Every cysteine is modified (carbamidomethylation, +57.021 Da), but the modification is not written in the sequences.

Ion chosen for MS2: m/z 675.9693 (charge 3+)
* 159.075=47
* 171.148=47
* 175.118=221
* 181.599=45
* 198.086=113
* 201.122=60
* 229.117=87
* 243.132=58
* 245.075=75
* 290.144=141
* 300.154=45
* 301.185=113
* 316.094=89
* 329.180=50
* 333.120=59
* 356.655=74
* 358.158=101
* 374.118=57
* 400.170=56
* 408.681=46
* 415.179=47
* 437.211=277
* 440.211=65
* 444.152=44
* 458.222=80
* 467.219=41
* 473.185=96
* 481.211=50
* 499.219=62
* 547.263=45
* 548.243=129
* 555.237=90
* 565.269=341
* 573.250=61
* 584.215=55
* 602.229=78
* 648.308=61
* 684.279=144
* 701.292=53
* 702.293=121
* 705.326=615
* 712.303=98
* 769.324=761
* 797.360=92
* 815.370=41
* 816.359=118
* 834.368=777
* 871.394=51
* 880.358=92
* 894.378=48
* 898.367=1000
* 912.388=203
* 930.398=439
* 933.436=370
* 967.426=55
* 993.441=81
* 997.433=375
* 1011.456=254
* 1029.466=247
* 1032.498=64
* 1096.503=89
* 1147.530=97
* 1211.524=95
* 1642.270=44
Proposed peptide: GTGLEDELDVVEGM[+15.9949]QFDR [high]
Calculated mass: 2024.8997 Da
Share of listed intensity explained: 90%
Bonds covered: 15 of 17
Specificity: one end was not made by the enzyme
Stretches of unproven order: G1-T2, G3-L4
Ions assigned: 175.12 y1; 290.14 y2; 437.21 y3; 565.27 y4; 712.30 y5; 356.66 y5^2; 769.32 y6; 898.37 y7; 997.43 y8; 499.22 y8^2; 1096.50 y9; 1211.52 y10; 159.08 b2; 329.18 b4; 458.22 b5; 573.25 b6; 702.29 b7; 815.37 b8; 930.40 b9; 1029.47 b10; 547.26 y4-H2O; 548.24 y4-NH3; 648.31 y5-CH4SO; 705.33 y6-CH4SO; 834.37 y7-CH4SO; 880.36 y7-H2O; 933.44 y8-CH4SO; 467.22 y8-CH4SO^2; 1032.50 y9-CH4SO; 1147.53 y10-CH4SO; 198.09 b3-H2O; 440.21 b5-H2O; 555.24 b6-H2O; 684.28 b7-H2O; 797.36 b8-H2O; 912.39 b9-H2O; 1011.46 b10-H2O; 301.19 a4; 201.12 int. LD-CO; 229.12 int. LD; 243.13 int. LE; 245.08 int. ED; 300.15 int. GLE; 333.12 int. GM[+15.9949]Q; 358.16 int. LED; 374.12 int. EDE; 415.18 int. GLED; 473.19 int. DELD

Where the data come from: The proteins had been digested by trypsin. Fragmentation was carried out by HCD, with Orbitrap Fusion Lumos as the instrument.